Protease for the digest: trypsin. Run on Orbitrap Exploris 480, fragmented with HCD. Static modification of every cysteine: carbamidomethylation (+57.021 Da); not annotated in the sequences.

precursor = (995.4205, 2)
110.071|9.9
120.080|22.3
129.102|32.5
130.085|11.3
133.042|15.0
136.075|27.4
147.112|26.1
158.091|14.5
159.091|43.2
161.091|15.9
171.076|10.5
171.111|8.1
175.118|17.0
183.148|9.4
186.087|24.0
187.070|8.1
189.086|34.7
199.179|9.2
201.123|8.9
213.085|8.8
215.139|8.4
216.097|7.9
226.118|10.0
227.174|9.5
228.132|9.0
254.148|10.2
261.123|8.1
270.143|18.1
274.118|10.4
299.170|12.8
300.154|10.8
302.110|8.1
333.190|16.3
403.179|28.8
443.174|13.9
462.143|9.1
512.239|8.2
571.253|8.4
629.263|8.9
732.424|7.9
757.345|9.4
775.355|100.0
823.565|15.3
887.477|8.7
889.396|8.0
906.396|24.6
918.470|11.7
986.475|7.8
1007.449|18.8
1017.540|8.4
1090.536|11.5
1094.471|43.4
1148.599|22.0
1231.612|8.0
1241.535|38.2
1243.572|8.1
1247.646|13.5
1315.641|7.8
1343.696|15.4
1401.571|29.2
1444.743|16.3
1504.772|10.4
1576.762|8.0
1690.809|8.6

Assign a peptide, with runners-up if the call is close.
TSVDWCFSTMPSEEWK
Probability: 0.99

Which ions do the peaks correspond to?
immonium F = 120.08 | y1-H2O = 129.10 | y1-NH3 = 130.09 | immonium C(cam) = 133.04 | y1 = 147.11 | immonium W = 159.09 | a2 = 161.09 | b2-H2O = 171.08 | b2 = 189.09 | b3-H2O = 270.14 | internal-DW-CO = 274.12 | internal-DW = 302.11 | y2 = 333.19 | b4 = 403.18 | internal-PSEE = 443.17 | internal-DWC = 462.14 | b5-H2O = 571.25 | y6-H2O = 757.35 | y6 = 775.36 | y7 = 906.40 | y8 = 1007.45 | y9 = 1094.47 | y10 = 1241.54 | y11 = 1401.57